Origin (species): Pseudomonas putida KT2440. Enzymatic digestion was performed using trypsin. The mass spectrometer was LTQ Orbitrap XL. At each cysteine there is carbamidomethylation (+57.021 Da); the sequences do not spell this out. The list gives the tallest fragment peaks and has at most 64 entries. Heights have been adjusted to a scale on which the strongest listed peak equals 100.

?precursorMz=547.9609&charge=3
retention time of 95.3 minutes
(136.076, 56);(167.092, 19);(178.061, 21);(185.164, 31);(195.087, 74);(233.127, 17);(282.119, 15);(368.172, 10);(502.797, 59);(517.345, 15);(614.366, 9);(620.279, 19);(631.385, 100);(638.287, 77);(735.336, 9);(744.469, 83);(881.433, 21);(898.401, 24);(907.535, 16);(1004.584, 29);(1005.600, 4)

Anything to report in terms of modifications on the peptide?
No, none to report.

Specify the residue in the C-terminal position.
It is lysine (K).

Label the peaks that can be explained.
517.35: y(4); 631.39: y(5); 744.47: y(6); 907.54: y(7); 1004.58: y(8); 502.80: y(8)++; 195.09: b(2); 282.12: b(3); 638.29: b(6); 735.34: b(7); 368.17: b(7)++; 898.40: b(8); 614.37: y(5)-NH3; 620.28: b(6)-H2O; 167.09: a(2); 136.08: immonium Y

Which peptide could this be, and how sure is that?
GHSLQDPYLNTLRK (very high)

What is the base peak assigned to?
The identity of the m/z 631.385 peak is y(5): the last 5 residues (NTLRK), charge 1+.